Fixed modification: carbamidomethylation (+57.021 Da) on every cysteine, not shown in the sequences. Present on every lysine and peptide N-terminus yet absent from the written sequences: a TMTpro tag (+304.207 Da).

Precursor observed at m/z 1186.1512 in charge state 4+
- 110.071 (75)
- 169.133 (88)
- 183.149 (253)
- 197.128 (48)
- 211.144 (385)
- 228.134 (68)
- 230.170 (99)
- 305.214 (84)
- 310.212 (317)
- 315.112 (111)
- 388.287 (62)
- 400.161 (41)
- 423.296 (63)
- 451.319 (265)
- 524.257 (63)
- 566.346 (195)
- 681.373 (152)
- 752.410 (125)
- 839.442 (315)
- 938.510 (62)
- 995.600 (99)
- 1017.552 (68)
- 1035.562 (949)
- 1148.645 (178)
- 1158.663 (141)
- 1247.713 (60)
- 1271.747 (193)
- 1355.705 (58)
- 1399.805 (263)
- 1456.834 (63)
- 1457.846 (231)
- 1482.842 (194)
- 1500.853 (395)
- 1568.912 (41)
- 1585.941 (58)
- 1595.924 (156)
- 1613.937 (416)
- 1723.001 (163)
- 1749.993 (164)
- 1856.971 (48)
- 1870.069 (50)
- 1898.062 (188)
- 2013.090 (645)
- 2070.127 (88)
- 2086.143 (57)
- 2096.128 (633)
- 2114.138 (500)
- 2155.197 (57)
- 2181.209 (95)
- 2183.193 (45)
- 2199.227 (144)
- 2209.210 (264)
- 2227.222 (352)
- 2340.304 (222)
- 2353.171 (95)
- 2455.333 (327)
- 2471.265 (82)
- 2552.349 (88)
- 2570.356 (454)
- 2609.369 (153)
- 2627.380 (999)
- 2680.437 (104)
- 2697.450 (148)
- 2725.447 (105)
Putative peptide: EKEYLQTLHFDTLLDDGVINMSIPIVLPVSADDK, 0.99
Mods: only the fixed ones | Chemical formula: C196[13C]21H349N43[15N]6O65S | Calculated monoisotopic mass: 4740.5757 Da | Mass error: -0.0 ppm | Share of listed intensity explained: 87% | Bonds covered: 24 of 33 | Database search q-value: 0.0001 | Source protein: 3'-phosphoadenosine 5'-phosphosulfate synthase 2 (Papss2, A0A494BB18) | Precursor neutral mass: 4740.576 Da | Residues whose order the peaks leave open: E1-E3, H9-F10, V18-I23, P24-I25
Ions assigned:
- 110.071 (75) <Imm-H>
- 169.133 (88) <internal-PV-CO>
- 183.149 (253) <internal-IP-CO>
- 197.128 (48) <internal-PV>
- 211.144 (385) <internal-IP>
- 228.134 (68) <internal-IN>
- 230.170 (99) <unassigned>
- 305.214 (84) <cleaved tag>
- 310.212 (317) <internal-PIV>
- 315.112 (111) <unassigned>
- 388.287 (62) <unassigned>
- 400.161 (41) <internal-HFD>
- 423.296 (63) <internal-IPIV>
- 451.319 (265) <y1>
- 524.257 (63) <unassigned>
- 566.346 (195) <y2>
- 681.373 (152) <y3>
- 752.410 (125) <y4>
- 839.442 (315) <y5>
- 938.510 (62) <y6>
- 995.600 (99) <b3>
- 1017.552 (68) <y7-H2O>
- 1035.562 (949) <y7>
- 1148.645 (178) <y8>
- 1158.663 (141) <b4>
- 1247.713 (60) <y9>
- 1271.747 (193) <b5>
- 1355.705 (58) <unassigned>
- 1399.805 (263) <b6>
- 1456.834 (63) <unassigned>
- 1457.846 (231) <y11>
- 1482.842 (194) <b7-H2O>
- 1500.853 (395) <b7>
- 1568.912 (41) <unassigned>
- 1585.941 (58) <a8>
- 1595.924 (156) <b8-H2O>
- 1613.937 (416) <b8>
- 1723.001 (163) <unassigned>
- 1749.993 (164) <unassigned>
- 1856.971 (48) <unassigned>
- 1870.069 (50) <a10>
- 1898.062 (188) <b10>
- 2013.090 (645) <b11>
- 2070.127 (88) <unassigned>
- 2086.143 (57) <a12>
- 2096.128 (633) <b12-H2O>
- 2114.138 (500) <b12>
- 2155.197 (57) <y18-NH3>
- 2181.209 (95) <unassigned>
- 2183.193 (45) <unassigned>
- 2199.227 (144) <a13>
- 2209.210 (264) <b13-H2O>
- 2227.222 (352) <b13>
- 2340.304 (222) <b14>
- 2353.171 (95) <unassigned>
- 2455.333 (327) <b15>
- 2471.265 (82) <unassigned>
- 2552.349 (88) <b16-H2O>
- 2570.356 (454) <b16>
- 2609.369 (153) <b17-H2O>
- 2627.380 (999) <b17>
- 2680.437 (104) <unassigned>
- 2697.450 (148) <unassigned>
- 2725.447 (105) <unassigned>

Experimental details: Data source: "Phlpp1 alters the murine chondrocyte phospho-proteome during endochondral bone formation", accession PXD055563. Sampled organism(s): Mus musculus. Sample details: material: chondrocytes; extract: total protein (unenriched); fraction: 10. Proteolysis: trypsin. The spectra were recorded on Orbitrap Fusion Lumos.